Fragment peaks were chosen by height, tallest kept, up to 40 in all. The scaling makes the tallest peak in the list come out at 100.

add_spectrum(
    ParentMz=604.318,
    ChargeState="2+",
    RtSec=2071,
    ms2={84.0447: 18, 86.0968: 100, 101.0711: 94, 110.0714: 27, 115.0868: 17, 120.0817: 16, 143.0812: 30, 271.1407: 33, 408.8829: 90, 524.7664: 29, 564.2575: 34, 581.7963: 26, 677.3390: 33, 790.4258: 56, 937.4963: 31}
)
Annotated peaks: 564.2575 y5; 677.3390 y6; 790.4258 y7; 937.4963 y8; 143.0812 b2; 271.1407 b3; 524.7664 y9-NH3²⁺; 115.0868 a2; 84.0447 Imm-Q-NH3; 86.0968 Imm-L/I; 101.0711 Imm-Q; 120.0817 Imm-F
First choice: AAQFLLSTNDK
ID confidence: 99%
Modified residues: none; Chemical formula: C53H86N14O18; Monoisotopic mass: 1206.6245 Da; Backbone bonds with an ion: 5 of 10; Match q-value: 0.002; Peptide ends: one end was not made by the enzyme

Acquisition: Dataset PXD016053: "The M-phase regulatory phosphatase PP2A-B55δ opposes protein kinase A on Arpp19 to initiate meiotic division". Taxonomy: Xenopus laevis. The study asks which phosphatase dephosphorylates Arpp19 at serine 109 to release Xenopus oocytes from prophase arrest in response to progesterone, and identifies PP2A-B55δ. Proteomic analysis by LC-MS/MS was used in support of this work. Digest: trypsin. The mass spectrometer used for acquisition was Q Exactive Plus.